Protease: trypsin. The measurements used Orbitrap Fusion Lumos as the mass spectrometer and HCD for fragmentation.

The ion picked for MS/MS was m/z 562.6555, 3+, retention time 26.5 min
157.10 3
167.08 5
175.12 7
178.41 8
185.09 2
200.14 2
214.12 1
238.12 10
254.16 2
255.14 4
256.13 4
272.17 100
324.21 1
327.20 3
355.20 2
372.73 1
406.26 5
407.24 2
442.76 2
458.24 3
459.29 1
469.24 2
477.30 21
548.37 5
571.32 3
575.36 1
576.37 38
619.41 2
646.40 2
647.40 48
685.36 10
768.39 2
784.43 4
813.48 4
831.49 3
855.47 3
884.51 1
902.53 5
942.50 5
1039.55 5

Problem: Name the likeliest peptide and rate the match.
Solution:
* [TMTpro]-TAVAPSAVNLADPR (99%)

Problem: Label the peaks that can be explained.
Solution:
175.12 y(1)
272.17 y(2)
458.24 y(4)
571.32 y(5)
685.36 y(6)
784.43 y(7)
855.47 y(8)
942.50 y(9)
1039.55 y(10)
406.26 b(1)
477.30 b(2)
576.37 b(3)
647.40 b(4)
831.49 b(6)
902.53 b(7)
254.16 y(2)-H2O
255.14 y(2)-NH3
459.29 b(2)-H2O
813.48 b(6)-H2O
884.51 b(7)-H2O
548.37 a(3)
619.41 a(4)
157.10 internal PS-CO
167.08 internal PS-H2O
185.09 internal PS
214.12 internal VN
238.12 internal APS-H2O
256.13 internal APS
327.20 internal VNL
355.20 internal VAPS
469.24 internal PSAVN

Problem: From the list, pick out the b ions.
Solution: b1, b2, b3, b4, b6 and b7.